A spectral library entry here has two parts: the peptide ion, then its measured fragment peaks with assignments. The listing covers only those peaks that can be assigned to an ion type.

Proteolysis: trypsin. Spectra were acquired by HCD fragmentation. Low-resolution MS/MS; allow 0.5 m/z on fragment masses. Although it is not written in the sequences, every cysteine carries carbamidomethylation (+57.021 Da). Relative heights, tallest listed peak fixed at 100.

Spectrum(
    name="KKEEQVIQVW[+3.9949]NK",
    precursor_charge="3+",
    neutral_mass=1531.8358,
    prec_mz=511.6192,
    Mz=np.array([129.14, 147.13, 257.23, 258.20, 261.22, 434.25, 451.28, 497.25, 532.27, 550.29, 551.27, 643.31, 660.31, 661.32, 662.31, 678.35, 679.31, 742.40, 743.36, 791.44, 855.46]),
    y=np.array([47, 28, 20, 32, 25, 28, 32, 19, 37, 62, 22, 34, 27, 61, 25, 100, 42, 74, 27, 78, 21]),
    label=["y1-H2O or b2++", "y1", "b2", "b4++", "y2", "y3-NH3", "y3", "b4-H2O", "y4-H2O", "y4", "y4 isotope", "b5", "y5-H2O", "y5-NH3", "y5-NH3 isotope", "y5", "y5 isotope", "b6", "b6 isotope", "y6", "b7"]
)
Est. probability: 90%